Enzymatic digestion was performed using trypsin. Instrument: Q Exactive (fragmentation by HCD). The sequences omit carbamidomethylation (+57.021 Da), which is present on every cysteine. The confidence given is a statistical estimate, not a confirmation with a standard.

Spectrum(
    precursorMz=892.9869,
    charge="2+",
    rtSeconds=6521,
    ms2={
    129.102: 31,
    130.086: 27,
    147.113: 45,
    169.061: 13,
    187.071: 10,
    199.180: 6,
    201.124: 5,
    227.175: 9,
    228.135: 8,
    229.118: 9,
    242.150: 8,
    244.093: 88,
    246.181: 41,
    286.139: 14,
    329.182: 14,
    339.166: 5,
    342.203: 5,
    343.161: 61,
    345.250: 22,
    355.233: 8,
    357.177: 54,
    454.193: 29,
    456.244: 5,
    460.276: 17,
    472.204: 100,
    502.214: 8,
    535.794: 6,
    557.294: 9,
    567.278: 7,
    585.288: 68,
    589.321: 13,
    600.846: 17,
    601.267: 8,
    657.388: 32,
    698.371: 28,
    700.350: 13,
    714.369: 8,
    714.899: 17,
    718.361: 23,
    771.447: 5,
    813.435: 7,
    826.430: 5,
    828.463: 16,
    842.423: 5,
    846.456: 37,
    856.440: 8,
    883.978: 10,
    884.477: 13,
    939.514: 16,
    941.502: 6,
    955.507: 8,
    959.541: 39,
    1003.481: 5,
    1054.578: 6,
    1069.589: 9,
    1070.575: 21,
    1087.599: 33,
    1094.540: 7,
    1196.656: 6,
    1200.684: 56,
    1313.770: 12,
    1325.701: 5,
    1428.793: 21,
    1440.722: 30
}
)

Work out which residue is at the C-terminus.
Lysine (K)

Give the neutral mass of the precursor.
The expression (m/z − 1.00728) × 2 evaluates to 1783.959 Da.

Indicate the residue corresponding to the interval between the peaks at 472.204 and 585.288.
Taking the difference yields 113.084, in agreement with leucine or isoleucine (L/I), residue mass 113.084.

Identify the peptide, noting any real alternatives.
(ac)-SGGLDILQLKEEDVVK
P(correct): 0.99

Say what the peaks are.
472.204: b5, 244.093: b3, 585.288: b6, 343.161: GGLD internal, 1200.684: y10, 357.177: b4, 147.113: y1, 246.181: y2, 959.541: y8, 846.456: y7, 1087.599: y9, 657.388: y11++, 129.102: y1-H2O, 1440.722: b13, 454.193: b5-H2O, 698.371: b7, 130.086: y1-NH3, 718.361: y6, 345.250: y3, 1428.793: y12, 1070.575: y9-NH3, 460.276: y4, 714.899: y12++, 600.846: y10++, 939.514: b9, 828.463: y15++, 329.182: a4, 286.139: GLD internal, 169.061: b2-H2O, 884.477: precursor-NH3++, 700.350: y6-H2O, 589.321: y5, 1313.770: y11, 187.071: b2, 883.978: precursor-H2O++, 229.118: LD internal, 557.294: a6, 1069.589: y9-H2O, 227.175: IL internal, 242.150: LQ internal, 502.214: KEED internal, 228.135: GGL internal, 355.233: ILQ internal, 567.278: b6-H2O, 1196.656: b11, 535.794: y9-NH3++, 199.180: IL-CO internal, 1325.701: b12, 342.203: LDI internal, 771.447: y13++, 339.166: b4-H2O, 201.124: LD-CO internal, 826.430: b8

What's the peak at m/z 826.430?
The annotation at m/z 826.430 is b8, which stands for the first 8 residues (SGGLDILQ), charge 1+.

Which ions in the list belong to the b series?
b2, b3, b4, b5, b6, b7, b8, b9, b11, b12 and b13.

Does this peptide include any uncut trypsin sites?
The peptide has 1, after K10.

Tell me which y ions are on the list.
y1, y2, y3, y4, y5, y6, y7, y8, y9, y10, y11, y12, y13 and y15.